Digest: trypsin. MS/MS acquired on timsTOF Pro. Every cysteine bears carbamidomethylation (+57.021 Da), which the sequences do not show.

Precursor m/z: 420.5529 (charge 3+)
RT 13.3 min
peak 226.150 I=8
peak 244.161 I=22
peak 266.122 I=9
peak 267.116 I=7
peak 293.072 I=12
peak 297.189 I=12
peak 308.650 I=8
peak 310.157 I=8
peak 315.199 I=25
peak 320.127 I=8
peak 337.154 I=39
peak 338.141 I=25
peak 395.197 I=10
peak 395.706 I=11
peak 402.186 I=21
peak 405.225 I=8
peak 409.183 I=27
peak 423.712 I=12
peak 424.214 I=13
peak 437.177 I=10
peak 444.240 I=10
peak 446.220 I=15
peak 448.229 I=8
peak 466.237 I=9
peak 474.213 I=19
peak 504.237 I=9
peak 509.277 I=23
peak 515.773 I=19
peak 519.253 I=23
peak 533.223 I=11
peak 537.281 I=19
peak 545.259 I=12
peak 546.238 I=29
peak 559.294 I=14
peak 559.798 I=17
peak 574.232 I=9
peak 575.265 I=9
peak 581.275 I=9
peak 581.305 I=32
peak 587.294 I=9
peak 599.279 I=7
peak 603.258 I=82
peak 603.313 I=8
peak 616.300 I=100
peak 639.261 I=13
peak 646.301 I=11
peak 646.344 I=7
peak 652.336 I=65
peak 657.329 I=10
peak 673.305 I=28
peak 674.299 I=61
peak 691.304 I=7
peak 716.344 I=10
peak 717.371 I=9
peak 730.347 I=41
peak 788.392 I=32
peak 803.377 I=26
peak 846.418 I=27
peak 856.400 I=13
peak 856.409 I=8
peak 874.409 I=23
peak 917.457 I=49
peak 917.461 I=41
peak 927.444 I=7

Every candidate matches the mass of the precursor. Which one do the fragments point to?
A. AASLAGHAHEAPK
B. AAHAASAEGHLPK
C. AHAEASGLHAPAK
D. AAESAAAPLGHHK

The answer is A. Tally of matched b and y ions: 11 for A, 2 for B, 3 for C and 1 for D.

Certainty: 0.99
Peak assignments: y(2) = 244.161 | y(3) = 315.199 | y(4) = 444.240 | y(5) = 581.305 | y(6) = 652.336 | y(7)^2+ = 395.197 | y(8) = 846.418 | y(8)^2+ = 423.712 | y(9) = 917.457 | y(10)^2+ = 515.773 | y(11)^2+ = 559.294 | y(3)-18 = 297.189 | b(10)-18 = 927.444 | AGH internal = 266.122 | AHEA internal = 409.183 | y(8)^2+ isotope = 424.214 | y(11)^2+ isotope = 559.798